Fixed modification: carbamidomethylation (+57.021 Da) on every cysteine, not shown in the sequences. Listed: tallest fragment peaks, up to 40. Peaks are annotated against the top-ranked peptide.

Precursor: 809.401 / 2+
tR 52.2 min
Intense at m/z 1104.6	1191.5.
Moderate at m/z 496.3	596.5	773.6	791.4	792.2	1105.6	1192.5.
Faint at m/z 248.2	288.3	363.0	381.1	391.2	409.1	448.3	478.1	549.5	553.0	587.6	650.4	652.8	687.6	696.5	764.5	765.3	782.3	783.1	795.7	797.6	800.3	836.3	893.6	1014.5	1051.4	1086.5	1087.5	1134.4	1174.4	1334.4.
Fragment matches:
248.2,y2+ +TK
448.3,y4+ +SI
549.5,y5+ +T
650.4,y6+ +T
764.5,y7+ +N
893.6,y8+ +E
1104.6,y10+ +PN
553.0,y10++
1191.5,y11+ +S
596.5,y11++
652.8,y12++ +I
696.5,y13++ +S
1086.5,y10-H2O+
1087.5,y10-NH3+
409.1,b4-H2O+
496.3,b5-H2O+
836.3,b8-H2O+
1051.4,b10-H2O+
800.3,precursor-H2O++
765.3,y7+ M+1
1105.6,y10+ M+1
1192.5,y11+ M+1
Top candidate: EPSISPNENTTSITK, firm, 99%
PTMs: none
Monoisotopic mass: 1616.7893 Da
Share of listed intensity explained: 76%
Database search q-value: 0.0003
Protein match: Putative ATP-dependent RNA helicase ECM32 (ECM32, P32644)
Location: 399-413
Taxon: Saccharomyces cerevisiae
Observed mass: 1616.787 Da

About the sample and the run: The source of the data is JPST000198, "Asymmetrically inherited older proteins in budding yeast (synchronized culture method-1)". The origin of the sample is Saccharomyces cerevisiae. Conditions of this sample: material: daughter cells; treatment: alpha-factor synchronization; time: one cell cycle after G1 release; fraction: fraction 3. Peptides were generated by digestion with trypsin. The experiment used LTQ Orbitrap as its mass spectrometer. The fragment scans are low resolution (about ±0.5 m/z).